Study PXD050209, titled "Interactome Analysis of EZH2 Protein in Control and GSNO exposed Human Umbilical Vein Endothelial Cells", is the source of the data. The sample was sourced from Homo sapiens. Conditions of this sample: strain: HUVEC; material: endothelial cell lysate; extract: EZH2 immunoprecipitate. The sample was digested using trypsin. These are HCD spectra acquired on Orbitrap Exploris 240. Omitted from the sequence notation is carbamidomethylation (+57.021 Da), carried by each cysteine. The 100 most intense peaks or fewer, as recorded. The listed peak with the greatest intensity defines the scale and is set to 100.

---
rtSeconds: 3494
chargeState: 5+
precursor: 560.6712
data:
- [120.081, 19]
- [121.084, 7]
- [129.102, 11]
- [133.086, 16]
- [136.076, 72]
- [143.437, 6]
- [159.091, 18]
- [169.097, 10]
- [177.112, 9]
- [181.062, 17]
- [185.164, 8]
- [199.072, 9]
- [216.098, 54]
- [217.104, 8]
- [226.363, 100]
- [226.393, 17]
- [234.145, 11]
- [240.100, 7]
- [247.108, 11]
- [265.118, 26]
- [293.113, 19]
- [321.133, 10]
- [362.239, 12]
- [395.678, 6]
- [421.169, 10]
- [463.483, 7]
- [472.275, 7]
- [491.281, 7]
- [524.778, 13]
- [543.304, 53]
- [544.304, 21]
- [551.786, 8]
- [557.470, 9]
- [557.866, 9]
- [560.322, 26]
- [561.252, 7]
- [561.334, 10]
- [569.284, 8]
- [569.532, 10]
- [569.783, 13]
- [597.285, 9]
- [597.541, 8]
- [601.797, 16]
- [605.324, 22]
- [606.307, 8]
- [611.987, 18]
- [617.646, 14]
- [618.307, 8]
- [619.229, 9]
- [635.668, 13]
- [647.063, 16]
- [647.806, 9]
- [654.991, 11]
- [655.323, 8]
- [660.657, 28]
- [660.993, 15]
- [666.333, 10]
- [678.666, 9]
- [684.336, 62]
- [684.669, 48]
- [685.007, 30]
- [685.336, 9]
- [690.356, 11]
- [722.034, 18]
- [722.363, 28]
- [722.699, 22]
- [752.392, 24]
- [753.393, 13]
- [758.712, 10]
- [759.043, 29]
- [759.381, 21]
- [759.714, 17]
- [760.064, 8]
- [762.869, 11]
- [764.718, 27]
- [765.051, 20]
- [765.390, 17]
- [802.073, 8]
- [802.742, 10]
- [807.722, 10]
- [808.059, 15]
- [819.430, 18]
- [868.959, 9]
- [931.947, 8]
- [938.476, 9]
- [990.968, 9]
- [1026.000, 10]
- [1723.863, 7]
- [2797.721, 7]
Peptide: SQYEQLAEQNRKDAEAWFNEKSK (0.99)
Modified residues: none
Molecular formula: C121H183N35O42
Calculated monoisotopic mass: 2798.3260 Da
Mass error: -2.3 ppm
Explained intensity: 47%
Backbone bonds with an ion: 14 of 22
Precursor neutral mass: 2798.320 Da
Order not shown by the fragments: S1-Q2, Q9-A14, E15-A16, S22-K23
Fragment matches: imm. Y = 136.08, y17+++ = 684.34, b2 = 216.10, y17+++ isotope = 684.67, y17+++ 2nd isotope = 685.01, y18+++ isotope = 722.36, y16+++ = 660.66, y19+++ = 764.72, y6 = 752.39, y5 = 605.32, y18+++ 2nd isotope = 722.70, y19+++ isotope = 765.05, imm. F = 120.08, imm. W = 159.09, y18+++ = 722.03, y19+++ 2nd isotope = 765.39, y16+++ isotope = 660.99, y20+++ isotope = 808.06, y15+++ = 617.65, y6 isotope = 753.39, y9++ = 569.78, y3 = 362.24, y1-H2O = 129.10, y2 = 234.15, y17++ = 1026.00, y20+++ = 807.72, internal-QYE = 421.17, y17+++ 3rd isotope = 685.34, b2-NH3 = 199.07, b5-NH3 = 619.23, y7 = 938.48, b2 isotope = 217.10, y4 = 491.28